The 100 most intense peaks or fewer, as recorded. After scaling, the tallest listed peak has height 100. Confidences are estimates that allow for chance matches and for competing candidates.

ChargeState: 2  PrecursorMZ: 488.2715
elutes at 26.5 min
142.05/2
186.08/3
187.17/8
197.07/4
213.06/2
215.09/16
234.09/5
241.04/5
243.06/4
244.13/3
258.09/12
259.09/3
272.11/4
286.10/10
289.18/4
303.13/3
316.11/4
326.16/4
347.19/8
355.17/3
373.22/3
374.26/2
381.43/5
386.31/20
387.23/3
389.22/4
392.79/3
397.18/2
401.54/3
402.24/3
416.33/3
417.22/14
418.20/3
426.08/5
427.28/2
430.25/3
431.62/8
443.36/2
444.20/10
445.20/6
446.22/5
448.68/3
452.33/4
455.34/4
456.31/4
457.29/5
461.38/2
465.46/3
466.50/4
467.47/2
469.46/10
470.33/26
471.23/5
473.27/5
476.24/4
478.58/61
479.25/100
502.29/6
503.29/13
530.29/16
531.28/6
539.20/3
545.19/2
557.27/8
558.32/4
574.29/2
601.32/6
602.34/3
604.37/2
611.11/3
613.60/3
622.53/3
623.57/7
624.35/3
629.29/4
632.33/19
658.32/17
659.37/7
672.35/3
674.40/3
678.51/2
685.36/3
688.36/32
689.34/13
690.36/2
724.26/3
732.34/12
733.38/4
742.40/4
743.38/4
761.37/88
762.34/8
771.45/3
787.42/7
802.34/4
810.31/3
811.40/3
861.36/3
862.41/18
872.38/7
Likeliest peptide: LTEEGVISK, very high, 99%
Modified residues: none; Formula: C42H74N10O16; Theoretical neutral mass: 974.5284 Da; Matched intensity: 41%; Backbone bonds with an ion: 7 of 8; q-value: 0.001; Order not fixed by the main ion series: S8-K9
Fragment ions: 479.25 is p-H2O++, 761.37 is y7, 632.33 is y6, 862.41 is y8, 530.29 is b5, 215.09 is b2, 503.29 is y5, 187.17 is a2, 347.19 is y3, 431.62 is y8++, 762.34 is y7 iso1, 531.28 is b5 iso1, 473.27 is b4, 234.09 is y2, 326.16 is b3-H2O, 742.40 is b7, 629.29 is b6, 197.07 is b2-H2O, 316.11 is a3

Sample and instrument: Digestion was done with trypsin. Spectra were recorded on LTQ Orbitrap Velos using CID fragmentation. MS2 resolution: low (0.5 m/z tolerance).